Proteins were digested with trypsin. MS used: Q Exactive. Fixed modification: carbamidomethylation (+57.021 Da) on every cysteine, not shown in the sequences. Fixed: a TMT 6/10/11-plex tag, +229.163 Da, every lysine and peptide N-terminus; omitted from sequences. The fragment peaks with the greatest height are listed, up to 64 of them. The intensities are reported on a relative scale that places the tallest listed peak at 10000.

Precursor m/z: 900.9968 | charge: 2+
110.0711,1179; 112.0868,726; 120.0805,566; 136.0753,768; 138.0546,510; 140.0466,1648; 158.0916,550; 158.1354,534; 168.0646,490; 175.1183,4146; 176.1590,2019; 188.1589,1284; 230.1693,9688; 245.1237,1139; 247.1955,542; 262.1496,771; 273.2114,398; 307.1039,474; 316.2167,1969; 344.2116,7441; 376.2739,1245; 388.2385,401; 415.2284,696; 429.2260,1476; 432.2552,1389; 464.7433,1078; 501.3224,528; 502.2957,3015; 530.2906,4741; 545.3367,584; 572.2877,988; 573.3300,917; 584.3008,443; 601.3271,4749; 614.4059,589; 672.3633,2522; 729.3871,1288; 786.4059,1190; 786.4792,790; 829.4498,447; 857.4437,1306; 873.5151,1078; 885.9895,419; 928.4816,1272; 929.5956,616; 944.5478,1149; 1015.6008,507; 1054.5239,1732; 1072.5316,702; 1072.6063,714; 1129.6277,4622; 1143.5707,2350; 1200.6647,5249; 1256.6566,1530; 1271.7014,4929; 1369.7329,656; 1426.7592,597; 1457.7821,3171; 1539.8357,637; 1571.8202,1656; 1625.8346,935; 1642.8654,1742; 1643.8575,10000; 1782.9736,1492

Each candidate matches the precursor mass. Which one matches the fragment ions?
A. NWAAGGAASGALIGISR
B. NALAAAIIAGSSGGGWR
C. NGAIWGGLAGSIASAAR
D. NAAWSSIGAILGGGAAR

A. Compare the matched b and y ions: 26 for A, 4 for B, 4 for C and 7 for D.

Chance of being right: 0.99
Interpreted peaks:
175.12  y1
262.15  y2
432.26  y4
545.34  y5
786.48  y8
873.52  y9
944.55  y10
1072.61  y12
1129.63  y13
1200.66  y14
1271.70  y15
1457.78  y16
344.21  b1
530.29  b2
601.33  b3
672.36  b4
729.39  b5
786.41  b6
857.44  b7
928.48  b8
1072.53  b10
1143.57  b11
1256.66  b12
1369.73  b13
1426.76  b14
1539.84  b15
158.09  y1-17
245.12  y2-17
415.23  y4-17
584.30  b3-17
1054.52  b10-18
316.22  a1
502.30  a2
573.33  a3
829.45  a7
112.09  R-17 immonium
230.17  cleaved tag